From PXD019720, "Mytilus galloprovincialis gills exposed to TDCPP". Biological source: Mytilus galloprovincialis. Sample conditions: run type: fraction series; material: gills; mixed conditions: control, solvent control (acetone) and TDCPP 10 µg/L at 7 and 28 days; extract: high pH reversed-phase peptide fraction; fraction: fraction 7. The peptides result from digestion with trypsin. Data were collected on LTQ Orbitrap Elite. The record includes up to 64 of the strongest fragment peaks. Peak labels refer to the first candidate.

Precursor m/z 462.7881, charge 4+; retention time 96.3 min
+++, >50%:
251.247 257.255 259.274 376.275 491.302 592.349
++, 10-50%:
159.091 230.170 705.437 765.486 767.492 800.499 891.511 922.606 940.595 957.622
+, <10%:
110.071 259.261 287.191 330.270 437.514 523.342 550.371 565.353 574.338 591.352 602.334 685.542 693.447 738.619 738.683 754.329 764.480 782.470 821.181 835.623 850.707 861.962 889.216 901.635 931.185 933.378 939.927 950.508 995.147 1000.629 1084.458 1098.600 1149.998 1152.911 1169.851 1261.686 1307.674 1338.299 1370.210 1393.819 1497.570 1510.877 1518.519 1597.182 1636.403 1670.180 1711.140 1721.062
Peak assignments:
  376.275 y(1)
  491.302 y(2)
  592.349 y(3)
  705.437 y(4)
  891.511 y(5)
  957.622 b(4)
  574.338 y(3)-H2O
  940.595 b(4)-NH3
  159.091 imm(W)
  230.170 whole tag
Best candidate: (+229.16)-RK(+229.16)VDWLTDK(+229.16)
Reliability: confident, 99%
Mass error: -0.2 ppm
Intensity explained: 44%
Backbone bonds with an ion: 5 of 8
Protein: RNA helicase (MGAL_10B032389, A0A8B6F7Z1)
Residues: 436-444
Precursor neutral mass: 1847.123 Da